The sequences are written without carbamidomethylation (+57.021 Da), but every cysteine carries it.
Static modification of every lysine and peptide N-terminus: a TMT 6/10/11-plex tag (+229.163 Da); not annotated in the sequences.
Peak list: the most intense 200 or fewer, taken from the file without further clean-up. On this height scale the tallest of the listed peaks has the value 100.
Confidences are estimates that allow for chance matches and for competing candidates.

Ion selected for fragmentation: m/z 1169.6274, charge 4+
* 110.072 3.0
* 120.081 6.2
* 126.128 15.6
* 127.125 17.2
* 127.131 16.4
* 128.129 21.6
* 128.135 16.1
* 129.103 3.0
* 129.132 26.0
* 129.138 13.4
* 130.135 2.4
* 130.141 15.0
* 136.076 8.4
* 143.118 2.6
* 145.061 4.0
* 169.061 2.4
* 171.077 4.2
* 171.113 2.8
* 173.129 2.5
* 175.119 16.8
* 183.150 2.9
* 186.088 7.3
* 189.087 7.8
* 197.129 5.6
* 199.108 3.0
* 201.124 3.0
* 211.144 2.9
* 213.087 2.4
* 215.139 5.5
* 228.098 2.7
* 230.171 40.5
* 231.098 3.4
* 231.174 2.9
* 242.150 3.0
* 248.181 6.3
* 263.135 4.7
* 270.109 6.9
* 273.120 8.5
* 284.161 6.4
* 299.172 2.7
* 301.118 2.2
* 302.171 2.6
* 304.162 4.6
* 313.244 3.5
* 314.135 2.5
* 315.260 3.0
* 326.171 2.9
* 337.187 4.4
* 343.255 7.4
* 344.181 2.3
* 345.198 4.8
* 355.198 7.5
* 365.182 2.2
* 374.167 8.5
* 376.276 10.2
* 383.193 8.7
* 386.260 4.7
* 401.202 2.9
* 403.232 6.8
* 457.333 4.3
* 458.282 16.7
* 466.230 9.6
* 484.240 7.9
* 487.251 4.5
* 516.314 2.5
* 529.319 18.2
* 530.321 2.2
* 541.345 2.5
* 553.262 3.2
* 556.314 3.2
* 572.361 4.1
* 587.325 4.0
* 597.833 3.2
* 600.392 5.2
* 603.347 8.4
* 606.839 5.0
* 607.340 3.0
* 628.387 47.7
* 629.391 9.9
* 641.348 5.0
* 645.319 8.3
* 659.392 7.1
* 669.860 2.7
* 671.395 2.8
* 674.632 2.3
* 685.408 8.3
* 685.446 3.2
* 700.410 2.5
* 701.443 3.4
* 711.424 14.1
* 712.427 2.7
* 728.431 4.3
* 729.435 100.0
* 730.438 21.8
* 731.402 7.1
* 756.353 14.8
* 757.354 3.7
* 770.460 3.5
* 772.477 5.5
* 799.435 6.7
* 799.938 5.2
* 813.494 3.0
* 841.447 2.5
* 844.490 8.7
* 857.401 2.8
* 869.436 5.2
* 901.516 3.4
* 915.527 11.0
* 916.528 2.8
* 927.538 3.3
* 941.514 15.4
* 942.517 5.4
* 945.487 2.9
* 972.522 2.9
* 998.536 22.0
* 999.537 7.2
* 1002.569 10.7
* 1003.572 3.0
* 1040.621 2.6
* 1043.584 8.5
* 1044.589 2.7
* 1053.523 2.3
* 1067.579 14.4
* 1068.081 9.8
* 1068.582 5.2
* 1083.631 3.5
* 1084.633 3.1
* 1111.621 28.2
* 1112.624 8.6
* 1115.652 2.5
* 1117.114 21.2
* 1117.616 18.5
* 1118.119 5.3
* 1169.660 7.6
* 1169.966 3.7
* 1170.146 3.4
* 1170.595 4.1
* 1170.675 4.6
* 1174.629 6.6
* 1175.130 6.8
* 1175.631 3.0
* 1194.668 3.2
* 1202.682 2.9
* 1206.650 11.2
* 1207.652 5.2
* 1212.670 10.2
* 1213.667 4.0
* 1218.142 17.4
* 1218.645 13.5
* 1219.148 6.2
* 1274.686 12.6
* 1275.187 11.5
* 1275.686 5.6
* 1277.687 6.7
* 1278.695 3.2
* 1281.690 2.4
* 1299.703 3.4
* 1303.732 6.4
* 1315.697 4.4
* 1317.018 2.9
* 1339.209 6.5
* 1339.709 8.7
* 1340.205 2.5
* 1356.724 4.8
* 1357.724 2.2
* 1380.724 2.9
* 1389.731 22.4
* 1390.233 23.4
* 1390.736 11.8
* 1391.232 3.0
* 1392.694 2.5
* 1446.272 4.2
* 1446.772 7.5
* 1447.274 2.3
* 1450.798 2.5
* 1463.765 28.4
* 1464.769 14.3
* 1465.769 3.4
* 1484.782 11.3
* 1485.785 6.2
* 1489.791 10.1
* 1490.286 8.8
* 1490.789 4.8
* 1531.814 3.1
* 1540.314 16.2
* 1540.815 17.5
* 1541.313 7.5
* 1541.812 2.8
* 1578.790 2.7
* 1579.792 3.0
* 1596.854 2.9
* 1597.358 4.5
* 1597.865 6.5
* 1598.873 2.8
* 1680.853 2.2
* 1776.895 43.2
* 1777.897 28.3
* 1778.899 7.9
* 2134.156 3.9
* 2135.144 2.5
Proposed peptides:
1. IDAVTPDGITSGQITSVNELSDVKPTDWAYQALQSLVER (prob. 99%)
Modifications: only the fixed ones
Chemical formula: C200[13C]8H334N50[15N]2O69
Precursor mass error: +7.9 ppm
Share of listed intensity explained: 71%
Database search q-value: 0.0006
Peak annotations: reporter ion = 126.128 | reporter ion = 127.125 | reporter ion = 127.131 | reporter ion = 128.129 | reporter ion = 128.135 | reporter ion = 129.132 | reporter ion = 129.138 | reporter ion = 130.135 | reporter ion = 130.141 | imm Y = 136.076 | AV-CO internal = 143.118 | SG internal = 145.061 | TS-H2O internal = 171.077 | AV internal = 171.113 | VT-CO internal = 173.129 | y1 = 175.119 | GQ internal = 186.088 | TS internal = 189.087 | IT-H2O internal = 197.129 | TP internal = 199.108 | VT internal = 201.124 | PD internal = 213.087 | IT internal = 215.139 | intact tag = 230.171 | intact tag M+1 = 231.174 | QI internal = 242.150 | PDG internal = 270.109 | SGQ internal = 273.120 | ITS-H2O internal = 284.161 | GQI internal = 299.172 | ITS internal = 302.171 | y2 = 304.162 | TPD internal = 314.135 | a1 = 315.260 | b1 = 343.255 | TSGQ internal = 374.167 | PDGI internal = 383.193 | y3 = 403.232 | VK internal = 457.333 | b2 = 458.282 | PDGIT internal = 484.240 | y4 = 516.314 | b3 = 529.319 | b3 M+1 = 530.321 | DVK internal = 572.361 | a4 = 600.392 | y5 = 603.347 | b4 = 628.387 | b4 M+1 = 629.391 | SDVK internal = 659.392 | KPTD internal = 671.395 | a5 = 701.443 | b5-H2O = 711.424 | b5-H2O M+1 = 712.427 | b5 = 729.435 | b5 M+1 = 730.438 | y6 = 731.402 | y7 = 844.490 | y8 = 915.527 | y8 M+1 = 916.528 | b7 = 941.514 | b7 M+1 = 942.517 | b8 = 998.536 | b8 M+1 = 999.537 | y9 = 1043.584 | y9 M+1 = 1044.589 | y16^2 = 1067.579 | y16^2 M+1 = 1068.081 | y16^2 M+2 = 1068.582 | a9 = 1083.631 | a9 M+1 = 1084.633 | b9 = 1111.621 | b9 M+1 = 1112.624 | y17^2 = 1117.114 | y17^2 M+1 = 1117.616 | y17^2 M+2 = 1118.119 | y18^2 = 1174.629 | y18^2 M+1 = 1175.130 | y18^2 M+2 = 1175.631 | b10-H2O = 1194.668 | y10 = 1206.650 | y10 M+1 = 1207.652 | b10 = 1212.670 | b10 M+1 = 1213.667 | y19^2 = 1218.142 | y19^2 M+1 = 1218.645 | y19^2 M+2 = 1219.148 | y20^2 = 1274.686 | y20^2 M+1 = 1275.187 | y20^2 M+2 = 1275.686 | y11 = 1277.687 | y11 M+1 = 1278.695 | b11-H2O = 1281.690 | b11 = 1299.703 | y21^2 = 1339.209 | y21^2 M+1 = 1339.709 | y21^2 M+2 = 1340.205 | b12 = 1356.724 | b12 M+1 = 1357.724 | y12 = 1463.765 | y12 M+1 = 1464.769 | y12 M+2 = 1465.769 | b13 = 1484.782 | b13 M+1 = 1485.785 | y13 = 1578.790 | y13 M+1 = 1579.792 | y15 = 1776.895 | y15 M+1 = 1777.897 | y15 M+2 = 1778.899 | y16 = 2134.156 | y16 M+1 = 2135.144

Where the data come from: Taxon: Synechococcus elongatus PCC 7942 = FACHB-805. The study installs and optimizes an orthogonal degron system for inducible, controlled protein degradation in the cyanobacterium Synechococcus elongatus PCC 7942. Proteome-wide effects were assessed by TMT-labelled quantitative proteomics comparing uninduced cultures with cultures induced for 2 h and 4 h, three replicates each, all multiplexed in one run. The sample: strain: PCC 7942; method: TMT labelling, nanoLC-MS/MS Q Exactive HF-X, HCD DDA; mixed conditions: uninduced, 2 h induced, 4 h induced degron system (3 replicates each). Digestion enzyme: trypsin.